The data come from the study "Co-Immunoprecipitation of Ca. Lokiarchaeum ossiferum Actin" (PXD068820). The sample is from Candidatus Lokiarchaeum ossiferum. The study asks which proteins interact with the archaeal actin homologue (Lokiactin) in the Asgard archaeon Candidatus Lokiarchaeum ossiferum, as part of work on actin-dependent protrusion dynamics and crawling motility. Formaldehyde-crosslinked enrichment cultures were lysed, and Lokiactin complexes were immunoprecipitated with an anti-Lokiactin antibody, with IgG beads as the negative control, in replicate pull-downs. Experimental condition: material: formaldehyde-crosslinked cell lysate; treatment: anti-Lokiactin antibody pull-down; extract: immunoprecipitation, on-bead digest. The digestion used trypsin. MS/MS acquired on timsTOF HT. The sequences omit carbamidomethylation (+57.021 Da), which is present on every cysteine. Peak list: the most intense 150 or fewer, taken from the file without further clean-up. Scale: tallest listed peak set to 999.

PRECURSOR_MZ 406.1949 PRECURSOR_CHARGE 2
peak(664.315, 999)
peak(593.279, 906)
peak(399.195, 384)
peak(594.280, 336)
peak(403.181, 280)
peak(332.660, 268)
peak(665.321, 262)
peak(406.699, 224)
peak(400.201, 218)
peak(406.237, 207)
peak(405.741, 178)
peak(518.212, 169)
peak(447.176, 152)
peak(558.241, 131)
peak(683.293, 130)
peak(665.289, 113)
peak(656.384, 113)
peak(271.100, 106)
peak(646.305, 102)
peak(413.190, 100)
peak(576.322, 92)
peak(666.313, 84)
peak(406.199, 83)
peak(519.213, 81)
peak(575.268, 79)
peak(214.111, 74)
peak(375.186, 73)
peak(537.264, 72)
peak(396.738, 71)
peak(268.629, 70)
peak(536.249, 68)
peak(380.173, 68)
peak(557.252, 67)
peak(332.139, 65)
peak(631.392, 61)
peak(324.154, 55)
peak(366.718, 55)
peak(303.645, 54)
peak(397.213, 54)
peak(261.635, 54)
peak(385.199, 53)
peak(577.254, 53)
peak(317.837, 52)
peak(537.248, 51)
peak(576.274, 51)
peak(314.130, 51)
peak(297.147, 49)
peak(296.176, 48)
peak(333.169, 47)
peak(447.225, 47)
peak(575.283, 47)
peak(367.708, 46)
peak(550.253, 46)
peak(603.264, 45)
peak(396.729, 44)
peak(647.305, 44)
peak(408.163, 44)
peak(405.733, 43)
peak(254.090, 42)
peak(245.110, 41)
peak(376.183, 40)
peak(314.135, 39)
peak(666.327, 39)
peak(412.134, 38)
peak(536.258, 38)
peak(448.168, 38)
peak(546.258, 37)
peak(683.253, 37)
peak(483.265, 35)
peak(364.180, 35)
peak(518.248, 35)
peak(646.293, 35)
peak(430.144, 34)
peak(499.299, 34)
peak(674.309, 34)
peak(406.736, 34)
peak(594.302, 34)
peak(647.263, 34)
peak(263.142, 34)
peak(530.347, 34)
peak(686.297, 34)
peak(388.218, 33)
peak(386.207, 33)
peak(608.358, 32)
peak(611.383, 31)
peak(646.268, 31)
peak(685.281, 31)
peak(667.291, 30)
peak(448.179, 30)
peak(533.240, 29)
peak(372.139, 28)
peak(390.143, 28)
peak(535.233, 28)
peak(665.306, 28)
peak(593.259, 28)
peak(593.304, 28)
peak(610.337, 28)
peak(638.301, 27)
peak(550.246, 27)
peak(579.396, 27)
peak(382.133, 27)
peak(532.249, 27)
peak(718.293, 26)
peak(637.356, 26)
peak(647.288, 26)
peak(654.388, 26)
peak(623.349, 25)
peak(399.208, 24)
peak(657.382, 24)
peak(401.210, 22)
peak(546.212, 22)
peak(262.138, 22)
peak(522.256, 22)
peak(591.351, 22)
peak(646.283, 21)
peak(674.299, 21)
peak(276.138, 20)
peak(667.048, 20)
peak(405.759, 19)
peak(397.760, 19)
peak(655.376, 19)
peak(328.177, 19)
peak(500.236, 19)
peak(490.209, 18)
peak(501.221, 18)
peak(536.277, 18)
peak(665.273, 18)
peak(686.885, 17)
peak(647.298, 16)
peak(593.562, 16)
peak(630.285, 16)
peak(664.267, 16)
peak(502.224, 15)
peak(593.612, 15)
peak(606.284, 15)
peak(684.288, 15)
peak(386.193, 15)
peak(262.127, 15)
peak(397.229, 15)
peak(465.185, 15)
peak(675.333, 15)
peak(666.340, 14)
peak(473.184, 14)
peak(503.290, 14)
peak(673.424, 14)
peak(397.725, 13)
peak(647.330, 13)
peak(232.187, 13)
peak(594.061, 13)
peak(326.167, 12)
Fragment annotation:
399.195: y3
536.258: y4
268.629: y4(2+)
593.279: y5
297.147: y5(2+)
664.315: y6
332.660: y6(2+)
276.138: b3
413.190: b4
550.253: b5
665.289: b6
245.110: y2-NH3
518.248: y4-H2O
575.268: y5-H2O
646.305: y6-H2O
647.288: y6-NH3
324.154: y6-NH3(2+)
532.249: b5-H2O
647.263: b6-H2O
385.199: a4
522.256: a5
406.199: p(2+)
403.181: internal AGHH
447.176: internal GHHD
400.201: y3 iso1
448.179: internal GHHD iso1
576.274: y5-H2O iso1
Ranking:
#1 FAGHHDK, near certain, 99%
Precursor mass error: -2.5 ppm; Matched intensity: 43%; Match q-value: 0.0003; From protein: L-lysine 2,3-aminomutase (NEF87_002590, A0ABY6HS13); Observed mass: 810.375 Da; Stretches of unproven order: none